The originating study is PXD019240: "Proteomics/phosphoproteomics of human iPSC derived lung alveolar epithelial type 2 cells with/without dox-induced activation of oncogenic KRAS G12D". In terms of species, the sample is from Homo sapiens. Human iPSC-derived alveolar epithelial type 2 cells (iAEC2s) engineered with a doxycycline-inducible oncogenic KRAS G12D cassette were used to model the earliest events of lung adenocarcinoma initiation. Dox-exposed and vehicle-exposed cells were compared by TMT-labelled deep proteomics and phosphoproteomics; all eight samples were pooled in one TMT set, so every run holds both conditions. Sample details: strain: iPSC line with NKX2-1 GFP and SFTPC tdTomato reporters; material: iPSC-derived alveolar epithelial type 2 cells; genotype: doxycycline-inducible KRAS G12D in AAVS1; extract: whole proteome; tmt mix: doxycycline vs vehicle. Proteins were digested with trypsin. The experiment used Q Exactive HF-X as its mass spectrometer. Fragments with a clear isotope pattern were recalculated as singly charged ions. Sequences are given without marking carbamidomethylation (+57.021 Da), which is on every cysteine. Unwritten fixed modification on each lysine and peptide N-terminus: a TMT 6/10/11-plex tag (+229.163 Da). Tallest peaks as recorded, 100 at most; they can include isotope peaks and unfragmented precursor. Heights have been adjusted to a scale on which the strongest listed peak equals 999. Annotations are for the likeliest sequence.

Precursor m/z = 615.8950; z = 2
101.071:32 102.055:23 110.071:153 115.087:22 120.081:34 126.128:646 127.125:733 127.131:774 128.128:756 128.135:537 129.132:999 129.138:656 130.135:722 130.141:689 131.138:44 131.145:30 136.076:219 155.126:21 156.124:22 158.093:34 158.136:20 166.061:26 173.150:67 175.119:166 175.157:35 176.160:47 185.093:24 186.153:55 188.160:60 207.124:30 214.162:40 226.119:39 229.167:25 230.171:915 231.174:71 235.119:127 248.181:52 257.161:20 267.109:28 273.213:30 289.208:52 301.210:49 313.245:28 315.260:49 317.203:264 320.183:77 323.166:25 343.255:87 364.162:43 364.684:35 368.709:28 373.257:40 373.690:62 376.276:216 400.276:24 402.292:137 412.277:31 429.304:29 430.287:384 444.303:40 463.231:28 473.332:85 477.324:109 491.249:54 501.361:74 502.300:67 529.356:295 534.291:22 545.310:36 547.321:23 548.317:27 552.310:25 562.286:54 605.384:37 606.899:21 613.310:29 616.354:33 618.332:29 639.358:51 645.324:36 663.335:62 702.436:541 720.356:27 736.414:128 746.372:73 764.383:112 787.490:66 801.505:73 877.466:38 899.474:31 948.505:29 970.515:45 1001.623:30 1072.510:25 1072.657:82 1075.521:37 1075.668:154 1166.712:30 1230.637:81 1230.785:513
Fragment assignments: [(376.276, "y1 +K"), (477.324, "y2 +T"), (605.384, "y3 +Q"), (702.436, "y4 +P"), (801.505, "y5 +V"), (317.203, "b1 +S"), (430.287, "b2 +I"), (529.356, "b3 +V"), (412.277, "b2-H2O"), (289.208, "a1"), (402.292, "a2"), (501.361, "a3"), (1230.785, "parent"), (101.071, "immonium Q"), (230.171, "whole tag"), (126.128, "reporter"), (127.125, "reporter"), (127.131, "reporter"), (128.128, "reporter"), (128.135, "reporter"), (129.132, "reporter"), (129.138, "reporter"), (130.135, "reporter"), (130.141, "reporter"), (131.138, "reporter"), (131.145, "reporter"), (231.174, "whole tag 13C")]
ID: SIVPQTK
Estimated probability: 0.99
Other contenders: none
Modifications: only the fixed ones
Formula: C50[13C]8H101N11[15N]2O15
Bonds covered: 6 of 6
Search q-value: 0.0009
Protein: Armadillo repeat-containing X-linked protein 5 (ARMCX5, Q6P1M9)
Protein positions: 101-107
Species: Homo sapiens
Observed mass: 1229.775 Da
Order taken from the database: none